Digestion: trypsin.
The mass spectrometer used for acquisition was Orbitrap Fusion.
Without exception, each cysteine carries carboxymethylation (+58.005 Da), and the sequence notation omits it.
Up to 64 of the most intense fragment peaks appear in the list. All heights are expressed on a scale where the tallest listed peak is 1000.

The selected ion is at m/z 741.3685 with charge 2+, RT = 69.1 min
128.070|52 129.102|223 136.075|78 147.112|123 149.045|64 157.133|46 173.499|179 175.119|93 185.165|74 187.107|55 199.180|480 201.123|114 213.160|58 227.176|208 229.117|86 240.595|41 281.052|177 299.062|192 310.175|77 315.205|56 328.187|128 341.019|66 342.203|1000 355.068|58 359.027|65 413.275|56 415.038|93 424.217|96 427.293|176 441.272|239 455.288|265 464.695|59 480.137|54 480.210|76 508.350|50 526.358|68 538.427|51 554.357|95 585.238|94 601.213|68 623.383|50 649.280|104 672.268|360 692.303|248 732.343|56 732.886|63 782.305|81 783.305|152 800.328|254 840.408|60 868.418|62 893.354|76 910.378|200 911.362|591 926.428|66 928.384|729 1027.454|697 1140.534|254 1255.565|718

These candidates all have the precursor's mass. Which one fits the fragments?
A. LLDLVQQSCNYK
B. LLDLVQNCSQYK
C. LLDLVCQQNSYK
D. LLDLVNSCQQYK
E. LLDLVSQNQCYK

A fits best. Match counts for b and y ions: 15 for A, 12 for B, 11 for C, 11 for D and 11 for E.

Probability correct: 99%
Ions assigned: 129.102: y1-H2O; 136.075: imm. Y; 147.112: y1; 185.165: int LV-CO; 199.180: a2; 201.123: int LD-CO; 213.160: int LV; 227.176: b2; 229.117: int LD; 310.175: y2; 328.187: int DLV; 342.203: b3; 424.217: y3; 427.293: a4; 441.272: int LDLV; 455.288: b4; 464.695: y7++; 526.358: a5; 554.357: b5; 585.238: y4; 672.268: y5; 783.305: y6-NH3; 800.328: y6; 910.378: y7-H2O; 911.362: y7-NH3; 928.384: y7; 1027.454: y8; 1140.534: y9; 1255.565: y10